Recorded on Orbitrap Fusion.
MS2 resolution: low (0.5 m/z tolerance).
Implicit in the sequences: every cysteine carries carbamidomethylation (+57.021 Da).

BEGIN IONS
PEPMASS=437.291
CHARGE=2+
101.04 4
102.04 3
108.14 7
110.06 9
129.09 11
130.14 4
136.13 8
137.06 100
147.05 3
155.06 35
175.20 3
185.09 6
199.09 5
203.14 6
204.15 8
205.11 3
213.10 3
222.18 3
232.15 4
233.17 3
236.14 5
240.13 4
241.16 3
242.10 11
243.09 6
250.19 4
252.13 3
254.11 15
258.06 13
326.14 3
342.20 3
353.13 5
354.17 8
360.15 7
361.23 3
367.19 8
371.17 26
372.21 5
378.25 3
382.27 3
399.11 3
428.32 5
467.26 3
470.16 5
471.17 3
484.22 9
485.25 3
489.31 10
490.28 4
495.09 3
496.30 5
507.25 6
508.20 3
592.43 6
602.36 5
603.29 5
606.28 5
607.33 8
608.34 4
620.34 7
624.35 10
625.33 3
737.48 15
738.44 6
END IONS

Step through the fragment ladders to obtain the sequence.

A precursor at m/z 437.291 with charge 2+ means a neutral mass of 872.567 Da.

y series read C-terminus first; origin at water plus a proton (19.018):
y ion 155.06: +136.04 = a stretch of undetermined residues
y ion 254.11: +99.05 = V
y ion 367.19: +113.08 = L/I
y ion 496.30: +129.11 = E
y ion 624.35: +128.05 = K/Q
y ion 737.48: +113.13 = L/I
From the final y ion to the full peptide (MH+): 136.09 = a stretch of undetermined residues

b-ion ladder, read starting at the N-terminus, from a single proton (1.007):
b ion 250.19: +249.18 = a stretch of undetermined residues
b ion 378.25: +128.06 = K/Q
b ion 507.25: +129.00 = E
b ion 620.34: +113.09 = L/I
Difference between MH+ less water and the last b ion: 235.22 = a stretch of undetermined residues

Partial sequence: [136.09 Da]L(K/Q)ELV[136.04 Da]. Read L as L or I.

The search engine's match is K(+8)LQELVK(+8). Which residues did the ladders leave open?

- K(+8): calculated 136.109, observed 136.09
- K(+8): calculated 136.109, observed 136.04
Its calculated mass is 872.567 Da, and the precursor gives 872.567.

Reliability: 99%
Peak identities: {"y1-H2O": 137.06, "y1": 155.06, "a2": 222.18, "b2-H2O": 232.15, "y2-H2O": 236.14, "b2": 250.19, "y2": 254.11, "y3": 367.19, "b3": 378.25, "b4-H2O": 489.31, "y4": 496.30, "b4": 507.25, "b5-H2O": 602.36, "y5-H2O": 606.28, "y5-NH3": 607.33, "y5-NH3 isotope": 608.34, "b5": 620.34, "y5": 624.35, "y5 isotope": 625.33, "y6": 737.48, "y6 isotope": 738.44}